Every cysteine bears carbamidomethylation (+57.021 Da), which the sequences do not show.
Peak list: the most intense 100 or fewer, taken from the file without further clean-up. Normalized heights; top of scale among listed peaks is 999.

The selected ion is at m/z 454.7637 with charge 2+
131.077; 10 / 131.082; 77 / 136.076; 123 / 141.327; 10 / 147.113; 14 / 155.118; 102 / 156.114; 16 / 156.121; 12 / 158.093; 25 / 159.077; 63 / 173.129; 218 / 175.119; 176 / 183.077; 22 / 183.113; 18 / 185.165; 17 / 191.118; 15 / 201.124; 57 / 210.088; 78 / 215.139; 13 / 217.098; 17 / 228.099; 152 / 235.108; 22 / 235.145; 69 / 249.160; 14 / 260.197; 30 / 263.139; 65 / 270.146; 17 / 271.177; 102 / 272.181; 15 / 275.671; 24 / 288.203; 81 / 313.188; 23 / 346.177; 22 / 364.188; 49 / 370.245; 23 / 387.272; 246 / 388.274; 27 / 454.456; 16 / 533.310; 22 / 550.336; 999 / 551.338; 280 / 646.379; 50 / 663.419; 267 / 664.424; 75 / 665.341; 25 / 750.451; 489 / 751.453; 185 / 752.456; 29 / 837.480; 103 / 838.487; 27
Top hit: ASSIYVIR
Certainty: 99%
Modifications: none
Monoisotopic mass: 907.5127 Da
Matched intensity: 89%
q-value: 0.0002
From protein: Obscurin (Obscn, A2AAJ9)
Position in protein: 651-658
Species: Mus musculus
Measured neutral mass: 907.513 Da
Order not shown by the fragments: none
What each peak is: 550.336: y4+, 750.451: y6+, 551.338: y4+ isotope, 663.419: y5+, 387.272: y3+, 173.129: int SI-CO, 751.453: y6+ isotope, 175.119: y1+, 228.099: b3-H2O+, 136.076: immonium Y, 837.480: y7+, 271.177: y2-NH3+, 288.203: y2+, 131.082: a2+, 664.424: y5+ isotope, 235.145: int YV-CO, 263.139: int YV, 159.077: b2+, 201.124: int SI, 364.188: int SIY, 752.456: y6+ 2nd isotope, 388.274: y3+ isotope, 838.487: y7+ isotope, 158.093: y1-NH3+, 275.671: y4++, 370.245: y3-NH3+, 533.310: y4-NH3+, 346.177: int SIY-H2O, 183.113: int SI-H2O, 272.181: y2-NH3+ isotope

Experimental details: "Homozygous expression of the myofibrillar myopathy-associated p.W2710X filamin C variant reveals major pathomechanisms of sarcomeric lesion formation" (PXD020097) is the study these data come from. Sample organism: Mus musculus. Sample details: material: soleus muscle fiber sarcoplasm, laser-microdissected; extract: tryptic digest. Digest: trypsin. The instrument in this experiment was Q Exactive.